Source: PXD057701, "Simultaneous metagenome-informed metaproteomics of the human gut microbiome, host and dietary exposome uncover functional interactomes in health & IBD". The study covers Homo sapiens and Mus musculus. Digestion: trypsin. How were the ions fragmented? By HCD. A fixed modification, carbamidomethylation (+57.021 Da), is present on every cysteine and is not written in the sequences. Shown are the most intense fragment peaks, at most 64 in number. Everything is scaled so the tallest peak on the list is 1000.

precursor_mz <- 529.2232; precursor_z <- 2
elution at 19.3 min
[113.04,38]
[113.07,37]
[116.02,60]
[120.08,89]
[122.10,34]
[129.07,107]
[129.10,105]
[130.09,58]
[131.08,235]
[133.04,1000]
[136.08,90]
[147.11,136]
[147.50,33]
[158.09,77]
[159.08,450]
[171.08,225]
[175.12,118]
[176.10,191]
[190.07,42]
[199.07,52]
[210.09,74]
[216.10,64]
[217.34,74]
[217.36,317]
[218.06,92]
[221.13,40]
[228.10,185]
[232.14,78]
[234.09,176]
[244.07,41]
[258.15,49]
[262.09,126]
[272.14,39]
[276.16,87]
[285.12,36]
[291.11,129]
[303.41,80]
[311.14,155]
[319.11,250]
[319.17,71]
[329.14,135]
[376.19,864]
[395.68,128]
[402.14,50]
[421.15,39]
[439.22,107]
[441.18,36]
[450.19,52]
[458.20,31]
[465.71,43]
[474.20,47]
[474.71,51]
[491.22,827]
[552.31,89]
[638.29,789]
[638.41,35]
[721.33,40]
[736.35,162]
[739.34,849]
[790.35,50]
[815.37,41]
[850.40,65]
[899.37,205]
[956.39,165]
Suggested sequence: TGFNM[Oxidation]GSDGR
P(correct): 0.95
Mods: oxidation on M5
Molecular formula: C41H64N14O17S
Share of listed intensity explained: 26%
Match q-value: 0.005
Source protein: Low-density lipoprotein receptor-related protein 1B (Lrp1b, Q9JI18)
Residues: 505-514
Protein's organism: Mus musculus
Fragment annotation:
| m/z | ion |
|---|---|
| 120.08 | imm. F |
| 131.08 | a2 |
| 158.09 | y1-NH3 |
| 159.08 | b2 |
| 175.12 | y1 |
| 232.14 | y2 |
| 319.11 | int(NM[Oxidation]G) |
| 441.18 | y8-H2O^2 |
| 450.19 | y8^2 |
| 474.20 | y5-NH3 |
| 491.22 | y5 |
| 899.37 | y8 |
| 956.39 | y9 |